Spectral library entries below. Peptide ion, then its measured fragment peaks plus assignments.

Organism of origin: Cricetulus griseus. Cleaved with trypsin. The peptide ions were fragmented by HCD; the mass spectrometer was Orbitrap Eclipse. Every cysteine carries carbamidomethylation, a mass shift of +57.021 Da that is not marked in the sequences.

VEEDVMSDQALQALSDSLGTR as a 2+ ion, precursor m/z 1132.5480
174.160=22 / 175.119=26 (y1)
201.124=21 (a2) / 229.117=46 (b2)
331.124=21 (internal-SDQ) / 333.188=30 (y3)
455.174=22 (b4-H2O) / 472.275=23
473.186=63 (b4) / 533.301=45 (y5)
544.262=33 (a5) / 572.258=26 (b5)
648.330=29 (y6) / 735.361=75 (y7)
848.447=52 (y8) / 889.771=19
919.484=75 (y9) / 968.961=31
1038.548=26 / 1039.573=23
1047.545=81 (y10) / 1104.464=28 (b10)
1112.585=19 / 1153.556=27
1160.635=64 (y11) / 1221.129=19
1231.669=60 (y12) / 1330.707=22
1333.659=29 / 1334.169=100
1359.723=31 (y13) / 1360.734=33 (y13 isotope)
1391.681=21 / 1399.647=23
1400.674=20 / 1474.750=38 (y14)
1561.778=96 (y15) / 1654.831=20
1692.811=81 (y16) / 1766.928=27
Reliability: 0.90

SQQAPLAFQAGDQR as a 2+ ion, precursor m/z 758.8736
155.081=4 / 175.119=5 (y1)
187.071=5 / 200.103=11 (internal-QA)
216.097=29 (b2) / 269.105=4
300.156=6 / 303.176=22 (y2)
327.128=10 (b3-NH3) / 344.155=30 (b3)
356.157=5 / 398.166=6 (b4-NH3)
415.193=25 (b4) / 456.291=6
544.758=13 / 545.252=31
551.783=10 (y10++) / 642.821=4 (y12-NH3++)
658.293=4 / 658.799=29
674.318=8 (y6) / 678.327=5
679.324=6 / 821.385=15 (y7)
822.401=8 / 866.453=10
892.431=14 (y8) / 965.508=7
991.443=5 / 992.457=10
1005.520=8 / 1088.504=7
1089.505=15 / 1102.560=100 (y10)
1145.531=5 / 1146.522=18
1173.595=24 (y11) / 1217.561=8
1219.554=7 / 1301.652=10 (y12)
Reliability: 0.99

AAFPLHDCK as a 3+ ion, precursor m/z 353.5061
115.086=25 (a2) / 120.081=100 (Imm-F)
129.102=37 (y1-H2O) / 130.086=12 (y1-NH3)
131.081=9 / 136.075=15
143.117=9 / 147.112=26 (y1)
155.081=8 / 159.077=10
159.112=95 / 173.128=17
175.118=14 / 185.163=14
187.107=16 / 191.117=13
201.123=9 / 213.159=9
215.138=14 / 219.149=46
234.145=9 / 260.196=14
261.090=9 / 307.143=15 (y2)
324.679=8 / 331.209=12
385.185=33 (y6++) / 435.238=10
460.250=62 / 477.265=8
502.266=17 / 520.278=50
559.225=14 (y4) / 559.318=16
574.317=23 / 592.296=13
672.311=10 (y5) / 687.400=9
705.376=9 / 769.366=19 (y6)
Reliability: 0.99

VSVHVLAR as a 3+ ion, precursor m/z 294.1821
101.060=4 / 104.053=29
110.071=30 (Imm-H) / 120.080=8
129.102=10 / 136.075=9
137.079=11 / 147.112=10
159.112=35 (a2) / 172.115=5
173.128=6 / 175.119=10 (y1)
185.165=3 / 187.107=5 (b2)
197.128=3 / 209.139=8 (internal-VH-CO)
217.136=22 / 226.155=5
237.134=11 (internal-VH) / 243.120=3
244.165=41 / 245.130=6
246.156=5 (y2) / 266.120=10
270.181=6 / 276.669=2
298.142=3 / 298.187=100 (y5++)
306.155=7 (internal-SVH-H2O) / 324.166=12 (internal-SVH)
343.233=11 / 347.721=7 (y6++)
359.240=27 (y3) / 391.237=20 (y7++)
418.246=2 / 423.233=2 (b4)
456.319=9 / 458.307=36 (y4)
489.280=4 / 595.364=27 (y5)
Reliability: 0.99